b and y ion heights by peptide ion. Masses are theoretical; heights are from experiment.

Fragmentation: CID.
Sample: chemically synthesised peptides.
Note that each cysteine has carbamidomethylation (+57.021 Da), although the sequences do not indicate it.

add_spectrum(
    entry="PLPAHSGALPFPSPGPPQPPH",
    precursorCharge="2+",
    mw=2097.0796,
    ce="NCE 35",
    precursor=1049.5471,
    data=[(350.182, 8, "y3"), (516.293, 5, "b5"), (575.294, 1, "y5"), (603.325, 2, "b6"), (660.346, 1, "b7"), (672.346, 10, "y6"), (713.878, 1, "b15^2+"), (729.368, 2, "y7"), (731.383, 10, "b8"), (826.421, 38, "y8"), (844.468, 61, "b9"), (860.434, 11, "y17^2+"), (874.960, 2, "b18^2+"), (895.952, 2, "y18^2+"), (913.453, 2, "y9"), (923.486, 3, "b19^2+"), (941.520, 3, "b10"), (944.479, 78, "y19^2+"), (972.012, 6, "b20^2+"), (1001.021, 3, "y20^2+"), (1010.505, 35, "y10"), (1088.589, 23, "b11"), (1157.574, 3, "y11"), (1185.641, 1, "b12"), (1254.627, 100, "y12"), (1272.674, 12, "b13"), (1367.711, 12, "y13"), (1369.726, 4, "b14"), (1426.748, 5, "b15"), (1438.748, 2, "y14"), (1495.769, 9, "y15"), (1582.801, 10, "y16"), (1719.860, 2, "y17"), (1748.912, 16, "b18")]
)

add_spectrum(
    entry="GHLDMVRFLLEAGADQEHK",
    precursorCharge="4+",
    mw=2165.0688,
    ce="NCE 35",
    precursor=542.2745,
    data=[(195.088, 16, "b2"), (207.111, 2, "y3^2+"), (212.103, 2, "b4^2+"), (219.438, 2, "y5^3+"), (243.117, 7, "y6^3+"), (262.124, 9, "y7^3+"), (270.474, 4, "b7^3+"), (277.623, 4, "b5^2+"), (284.172, 9, "y2"), (285.803, 9, "y8^3+"), (308.172, 11, "b3"), (327.157, 5, "b6^2+"), (328.654, 4, "y5^2+"), (357.192, 4, "b9^3+"), (364.172, 13, "y6^2+"), (366.512, 7, "y10^3+"), (392.683, 15, "y7^2+"), (394.887, 13, "b10^3+"), (404.207, 4, "y11^3+"), (405.208, 5, "b7^2+"), (413.214, 9, "y3"), (423.199, 7, "b4"), (428.201, 35, "y8^2+"), (437.901, 15, "b11^3+"), (453.230, 13, "y12^3+"), (461.580, 16, "b12^3+"), (478.742, 15, "b8^2+"), (480.587, 13, "b13^3+"), (492.723, 15, "y9^2+"), (504.266, 24, "b14^3+"), (505.263, 18, "y13^3+"), (535.284, 16, "b9^2+"), (549.265, 2, "y10^2+"), (554.239, 4, "b5"), (581.966, 22, "y15^3+"), (585.294, 4, "b16^3+"), (591.826, 33, "b10^2+"), (605.807, 9, "y11^2+"), (620.309, 15, "y16^3+"), (628.309, 5, "b17^3+"), (653.308, 16, "b6"), (656.300, 100, "y5"), (658.003, 49, "y17^3+"), (673.995, 24, "b18^3+"), (679.341, 11, "y12^2+"), (691.866, 45, "b12^2+"), (703.690, 9, "y18^3+"), (720.377, 42, "b13^2+"), (727.337, 16, "y6"), (755.895, 16, "b14^2+"), (757.392, 13, "y13^2+"), (784.358, 24, "y7"), (809.409, 4, "b7"), (855.396, 11, "y8"), (872.446, 7, "y15^2+"), (877.438, 4, "b16^2+"), (984.438, 5, "y9"), (986.501, 4, "y17^2+"), (1069.561, 2, "b9")]
)

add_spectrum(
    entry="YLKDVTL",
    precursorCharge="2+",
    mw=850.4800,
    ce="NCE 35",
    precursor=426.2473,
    data=[(132.102, 13, "y1"), (233.150, 14, "y2"), (277.155, 36, "b2"), (332.218, 1, "y3"), (360.700, 15, "b6^2+"), (405.250, 3, "b3"), (447.245, 1, "y4"), (520.277, 2, "b4"), (575.340, 100, "y5"), (619.345, 18, "b5"), (688.424, 8, "y6"), (720.393, 63, "b6")]
)